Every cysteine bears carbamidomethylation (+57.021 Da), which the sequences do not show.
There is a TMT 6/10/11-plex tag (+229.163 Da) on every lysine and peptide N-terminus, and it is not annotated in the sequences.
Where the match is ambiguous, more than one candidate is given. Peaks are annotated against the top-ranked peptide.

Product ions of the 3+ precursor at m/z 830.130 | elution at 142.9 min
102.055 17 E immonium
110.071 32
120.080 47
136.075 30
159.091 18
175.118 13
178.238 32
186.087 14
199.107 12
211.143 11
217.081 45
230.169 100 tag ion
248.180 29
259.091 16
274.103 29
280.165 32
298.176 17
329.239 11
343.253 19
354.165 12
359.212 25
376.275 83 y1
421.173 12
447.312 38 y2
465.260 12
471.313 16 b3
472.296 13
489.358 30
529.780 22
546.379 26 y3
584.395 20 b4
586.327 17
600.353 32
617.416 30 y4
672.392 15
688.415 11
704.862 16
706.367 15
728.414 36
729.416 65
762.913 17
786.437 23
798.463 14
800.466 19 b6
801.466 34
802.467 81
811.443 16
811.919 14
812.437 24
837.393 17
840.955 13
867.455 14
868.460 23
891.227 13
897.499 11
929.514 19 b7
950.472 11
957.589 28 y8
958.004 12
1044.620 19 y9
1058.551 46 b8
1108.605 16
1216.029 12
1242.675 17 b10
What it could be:
* GAILSEEELAAMSPTAAAVAK, 99%
Mods: only the fixed ones
Elemental formula: C103[13C]8H188N24[15N]2O35S
Calculated monoisotopic mass: 2487.3660 Da
Explained intensity: 30%
Backbone bonds with an ion: 12 of 20
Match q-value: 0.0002
Protein: Nucleoprotein TPR (TPR, A0ABI7WAT2)
Location: 503-523
Stretches of unproven order: G1-I3, S5-E6, L9-A10, A11-M12, P14-A17

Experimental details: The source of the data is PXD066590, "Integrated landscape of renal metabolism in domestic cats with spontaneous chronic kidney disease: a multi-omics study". Biological source: Felis catus. The protease here was trypsin. MS instrument: Orbitrap Fusion Lumos.